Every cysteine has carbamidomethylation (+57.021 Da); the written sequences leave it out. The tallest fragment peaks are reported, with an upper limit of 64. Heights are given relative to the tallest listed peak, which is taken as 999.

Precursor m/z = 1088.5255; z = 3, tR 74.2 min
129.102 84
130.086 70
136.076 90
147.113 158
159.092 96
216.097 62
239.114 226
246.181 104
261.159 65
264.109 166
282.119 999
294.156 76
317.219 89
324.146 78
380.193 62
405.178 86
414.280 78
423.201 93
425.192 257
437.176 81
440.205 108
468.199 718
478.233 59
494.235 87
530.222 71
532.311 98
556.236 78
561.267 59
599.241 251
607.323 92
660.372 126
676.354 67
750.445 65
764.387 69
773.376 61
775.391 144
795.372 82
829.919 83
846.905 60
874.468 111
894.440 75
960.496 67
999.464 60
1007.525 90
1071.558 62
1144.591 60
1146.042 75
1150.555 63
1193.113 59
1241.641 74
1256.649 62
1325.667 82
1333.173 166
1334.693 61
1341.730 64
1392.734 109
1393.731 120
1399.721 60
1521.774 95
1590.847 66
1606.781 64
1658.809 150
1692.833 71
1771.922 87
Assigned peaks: 129.102 = y_1-H2O, 130.086 = y_1-NH3, 136.076 = immonium Y, 147.113 = y_1, 159.092 = immonium W, 216.097 = internal TN, 246.181 = y_2, 264.109 = b_2-H2O, 282.119 = b_2, 317.219 = y_3, 324.146 = internal HW, 380.193 = internal LHE, 405.178 = internal PYGS, 440.205 = a_3, 468.199 = b_3, 478.233 = internal SLYN, 532.311 = y_5, 599.241 = b_4, 660.372 = y_6, 775.391 = y_7, 829.919 = y_15 2+, 874.468 = y_8, 1146.042 = b_19 2+, 1333.173 = y_24 2+, 1392.734 = y_13, 1393.731 = y_13 isotope, 1521.774 = y_14, 1658.809 = y_15, 1771.922 = y_16
Suggested sequence: [Carbamyl]-THWMPYGSLYNVLHEGTNFVVDQSQAVK
Assignment confidence: 99%
Modified residues: carbamylation on the N-terminus
Formula: C147H215N39O44S
Mass error: +1.3 ppm
Protein: Scaffold protein ILK (ILK, Q13418)
Protein positions: 269-296
Taxon: Homo sapiens

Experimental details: Sample from Homo sapiens. Fragmentation: HCD.